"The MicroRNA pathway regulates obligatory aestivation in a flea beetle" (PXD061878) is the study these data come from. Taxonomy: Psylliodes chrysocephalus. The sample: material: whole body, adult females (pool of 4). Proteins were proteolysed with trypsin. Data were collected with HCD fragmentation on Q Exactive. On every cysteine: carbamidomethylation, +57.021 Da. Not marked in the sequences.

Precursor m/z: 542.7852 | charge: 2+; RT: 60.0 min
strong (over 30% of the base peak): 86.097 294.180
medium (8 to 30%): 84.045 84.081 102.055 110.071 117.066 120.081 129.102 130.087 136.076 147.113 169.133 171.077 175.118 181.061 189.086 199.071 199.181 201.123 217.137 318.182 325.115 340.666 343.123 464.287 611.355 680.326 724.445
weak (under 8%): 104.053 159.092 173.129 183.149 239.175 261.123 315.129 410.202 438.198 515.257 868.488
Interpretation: ESGSLFGIFK 99%
Formula: C51H77N11O15
Calculated monoisotopic mass: 1083.5601 Da
Error: -3.9 ppm
Matched intensity: 67%
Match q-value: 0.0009
Source protein: Ankyrin-2 (PSYICH_LOCUS9290, A0A9P0CU19)
Species: Psylliodes chrysocephalus
Order not shown by the fragments: E1-S2, G3-S4, G7-I8
Peak identities:
147.113: y1
294.180: y2
464.287: y4
611.355: y5
724.445: y6
868.488: y8
129.102: y1-H2O
130.087: y1-NH3
199.071: b2-H2O
343.123: b4-H2O
102.055: a1
189.086: a2
173.129: SL-CO internal
201.123: SL internal
318.182: LFG internal
84.045: imm. E-H2O
84.081: imm. K-NH3
86.097: imm. L/I
120.081: imm. F